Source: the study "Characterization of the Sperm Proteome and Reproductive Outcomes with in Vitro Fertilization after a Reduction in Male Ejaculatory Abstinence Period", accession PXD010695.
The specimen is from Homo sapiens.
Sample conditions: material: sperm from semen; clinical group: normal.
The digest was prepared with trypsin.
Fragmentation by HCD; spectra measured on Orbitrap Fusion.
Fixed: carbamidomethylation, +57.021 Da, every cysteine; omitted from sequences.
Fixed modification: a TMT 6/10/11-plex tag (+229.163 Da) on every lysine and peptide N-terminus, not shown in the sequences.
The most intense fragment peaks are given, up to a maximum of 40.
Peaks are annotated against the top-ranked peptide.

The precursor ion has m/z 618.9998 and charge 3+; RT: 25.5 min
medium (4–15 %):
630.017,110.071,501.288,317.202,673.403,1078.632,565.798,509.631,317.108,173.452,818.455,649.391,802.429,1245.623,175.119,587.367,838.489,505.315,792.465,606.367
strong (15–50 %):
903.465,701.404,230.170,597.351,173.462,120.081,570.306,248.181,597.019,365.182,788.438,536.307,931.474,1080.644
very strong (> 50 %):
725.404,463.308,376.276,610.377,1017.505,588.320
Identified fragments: 376.28 [y1]; 463.31 [y2]; 610.38 [y3]; 725.40 [y4]; 838.49 [y5]; 317.20 [b1]; 501.29 [b3]; 588.32 [b4]; 701.40 [b5]; 788.44 [b6]; 903.47 [b7]; 1017.51 [b8]; 1245.62 [b10]; 570.31 [b4-H2O]; 317.11 [int(SDN)]; 120.08 [imm. F]; 230.17 [intact tag]
Assignment: SPSSLSDNLDFSK, probability 0.99
Modified residues: only the fixed ones | Precursor error: -0.0 ppm | Bonds covered: 11 of 12 | Observed mass: 1853.978 Da | Residues whose order the peaks leave open: P2-S3